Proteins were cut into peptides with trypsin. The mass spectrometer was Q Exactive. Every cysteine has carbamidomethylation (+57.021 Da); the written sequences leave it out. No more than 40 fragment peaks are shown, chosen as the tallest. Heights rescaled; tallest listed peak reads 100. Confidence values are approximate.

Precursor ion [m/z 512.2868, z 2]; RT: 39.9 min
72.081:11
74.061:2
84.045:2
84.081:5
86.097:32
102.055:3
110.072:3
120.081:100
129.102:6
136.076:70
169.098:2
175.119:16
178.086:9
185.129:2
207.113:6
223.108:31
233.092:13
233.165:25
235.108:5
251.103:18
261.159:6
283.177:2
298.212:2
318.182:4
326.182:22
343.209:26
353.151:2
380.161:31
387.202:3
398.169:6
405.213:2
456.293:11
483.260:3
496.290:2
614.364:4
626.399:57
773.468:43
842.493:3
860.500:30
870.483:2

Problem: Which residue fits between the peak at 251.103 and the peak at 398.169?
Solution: The peaks are 147.066 apart, matching phenylalanine (F) with residue mass 147.068.

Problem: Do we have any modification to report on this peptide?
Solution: No, none.

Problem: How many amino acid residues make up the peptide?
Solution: Its length is 9 residues.

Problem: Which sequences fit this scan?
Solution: YSFIGLPAR (confidence 0.99)

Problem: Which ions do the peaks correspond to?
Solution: 120.081 [imm(F)], 136.076 [imm(Y)], 626.399 [y6], 773.468 [y7], 86.097 [imm(L/I)], 380.161 [b3-18], 223.108 [a2], 860.500 [y8], 343.209 [y3], 233.165 [FI-28 internal], 326.182 [y3-17], 251.103 [b2], 175.119 [y1], 233.092 [b2-18], 456.293 [y4], 207.113 [SF-28 internal], 261.159 [FI internal], 398.169 [b3], 235.108 [SF internal], 318.182 [FIG internal], 842.493 [y8-18], 169.098 [PA internal], 405.213 [SFIG internal], 496.290 [y5-17]

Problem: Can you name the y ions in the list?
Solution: y1, y3, y4, y6, y7 and y8.